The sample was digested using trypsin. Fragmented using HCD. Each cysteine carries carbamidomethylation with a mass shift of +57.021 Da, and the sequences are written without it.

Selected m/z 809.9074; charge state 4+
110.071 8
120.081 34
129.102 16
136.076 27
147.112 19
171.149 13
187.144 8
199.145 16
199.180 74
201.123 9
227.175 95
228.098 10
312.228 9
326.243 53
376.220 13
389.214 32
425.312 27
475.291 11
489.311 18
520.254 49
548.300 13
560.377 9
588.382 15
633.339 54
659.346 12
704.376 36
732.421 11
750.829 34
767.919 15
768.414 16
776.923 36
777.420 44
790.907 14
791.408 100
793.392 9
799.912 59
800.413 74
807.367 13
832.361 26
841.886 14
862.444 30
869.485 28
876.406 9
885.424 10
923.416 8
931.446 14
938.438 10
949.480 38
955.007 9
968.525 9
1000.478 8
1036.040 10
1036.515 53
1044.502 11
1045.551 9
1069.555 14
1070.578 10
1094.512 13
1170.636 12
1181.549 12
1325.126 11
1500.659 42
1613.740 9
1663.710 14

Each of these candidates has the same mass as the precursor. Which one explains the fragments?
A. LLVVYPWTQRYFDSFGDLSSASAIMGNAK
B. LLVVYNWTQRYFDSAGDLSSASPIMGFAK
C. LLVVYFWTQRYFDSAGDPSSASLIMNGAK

A (LLVVYPWTQRYFDSFGDLSSASAIMGNAK). Matched b and y ions stand at 15 for A, 6 for B and 9 for C.

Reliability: confident
Identified fragments: imm F (120.081), y1-H2O+ (129.102), imm Y (136.076), y1+ (147.112), VV-CO internal (171.149), VV internal (199.145), a2+ (199.180), y2-NH3+ (201.123), b2+ (227.175), LVV internal (312.228), b3+ (326.243), y4+ (389.214), b4+ (425.312), LVVY internal (475.291), y5+ (520.254), a5+ (560.377), b5+ (588.382), y6+ (633.339), y7+ (704.376), y8+ (791.408), y9+ (862.444), y10+ (949.480), y11+ (1036.515), b17++ (1044.502), y24++ (1325.126)